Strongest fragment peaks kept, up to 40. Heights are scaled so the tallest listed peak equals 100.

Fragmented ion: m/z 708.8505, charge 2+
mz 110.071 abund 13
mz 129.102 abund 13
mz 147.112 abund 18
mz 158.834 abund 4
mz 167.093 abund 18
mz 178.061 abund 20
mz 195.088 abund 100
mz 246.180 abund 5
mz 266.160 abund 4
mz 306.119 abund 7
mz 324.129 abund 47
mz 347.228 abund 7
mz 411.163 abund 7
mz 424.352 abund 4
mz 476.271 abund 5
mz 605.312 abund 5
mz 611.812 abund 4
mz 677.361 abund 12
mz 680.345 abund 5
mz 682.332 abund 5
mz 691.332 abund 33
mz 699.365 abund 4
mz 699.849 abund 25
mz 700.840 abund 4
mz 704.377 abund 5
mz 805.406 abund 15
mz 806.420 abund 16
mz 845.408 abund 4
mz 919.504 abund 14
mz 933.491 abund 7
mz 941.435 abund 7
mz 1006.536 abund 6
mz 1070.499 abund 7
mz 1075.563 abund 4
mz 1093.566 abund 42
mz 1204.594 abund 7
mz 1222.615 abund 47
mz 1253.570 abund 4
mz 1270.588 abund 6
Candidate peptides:
#1 GHESSSKVEETVK: 99%
Modified residues: none
Molecular formula: C58H97N17O24
Precursor error: -2.0 ppm
Matched intensity: 75%
Backbone bonds with an ion: 11 of 12
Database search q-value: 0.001
Neutral mass: 1415.686 Da
Stretches of unproven order: S6-K7
Peaks accounted for: 195.088 -> b(2), 324.129 -> b(3), 1222.615 -> y(11), 1093.566 -> y(10), 699.849 -> prec-H2O(2+), 167.093 -> a(2), 147.112 -> y(1), 919.504 -> y(8), 129.102 -> y(1)-H2O, 110.071 -> H immonium, 347.228 -> y(3), 411.163 -> b(4), 1204.594 -> y(11)-H2O, 306.119 -> b(3)-H2O, 941.435 -> b(9), 1270.588 -> b(12), 1006.536 -> y(9), 246.180 -> y(2), 605.312 -> y(5), 476.271 -> y(4), 704.377 -> y(6), 680.345 -> y(12)(2+), 1075.563 -> y(10)-H2O, 611.812 -> y(11)(2+), 1253.570 -> b(12)-NH3

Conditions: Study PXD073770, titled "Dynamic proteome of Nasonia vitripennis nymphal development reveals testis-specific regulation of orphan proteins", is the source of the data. Sample organism: Nasonia vitripennis. The peptides result from digestion with trypsin. Instrument: Q Exactive HF.